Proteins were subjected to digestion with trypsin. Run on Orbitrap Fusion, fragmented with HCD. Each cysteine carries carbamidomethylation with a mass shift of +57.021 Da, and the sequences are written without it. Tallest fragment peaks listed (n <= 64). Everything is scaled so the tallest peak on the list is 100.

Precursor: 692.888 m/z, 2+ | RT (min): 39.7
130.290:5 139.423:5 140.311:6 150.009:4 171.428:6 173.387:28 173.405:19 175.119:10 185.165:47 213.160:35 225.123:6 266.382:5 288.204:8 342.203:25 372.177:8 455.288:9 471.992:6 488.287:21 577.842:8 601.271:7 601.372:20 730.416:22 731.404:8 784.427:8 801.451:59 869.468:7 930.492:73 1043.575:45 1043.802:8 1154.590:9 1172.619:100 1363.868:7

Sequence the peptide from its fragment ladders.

Neutral precursor mass: 1383.761 Da, from m/z 692.888 at charge 2+.

Stepping through the y ions from the C-terminus, beginning from water plus a proton (19.018):
y1 175.119: +156.101 = R
y2 288.204: +113.085 = L/I
y4 488.287: +200.083 = tentatively A + E, order unknown
y5 601.372: +113.085 = L/I
y6 730.416: +129.044 = E
y7 801.451: +71.035 = A
y8 930.492: +129.041 = E
y9 1043.575: +113.083 = L/I
y10 1172.619: +129.044 = E
MH+ minus the last y ion: 212.15 = tentatively L/I + V, order unknown

Start at 1.007 (a proton) and follow the b series from the N-terminus:
b2 213.160: +212.153 = tentatively L/I + V, order unknown
b3 342.203: +129.043 = E
b4 455.288: +113.085 = L/I

Partial sequence: [gap 212.153]ELEAEL[gap 200.083]LR. Each L may be isoleucine.

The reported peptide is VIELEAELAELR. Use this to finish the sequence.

- VI: calculated 212.152, observed 212.153
- AE: calculated 200.080, observed 200.083
Total: 1383.761 Da calculated, 1383.761 Da from the precursor.

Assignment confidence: 0.99
Fragment matches:
mz,ion
1172.619,y10
930.492,y8
801.451,y7
185.165,a2
1043.575,y9
213.160,b2
342.203,b3
730.416,y6
488.287,y4
601.372,y5
175.119,y1
455.288,b4
372.177,int ELE
288.204,y2
784.427,y7-NH3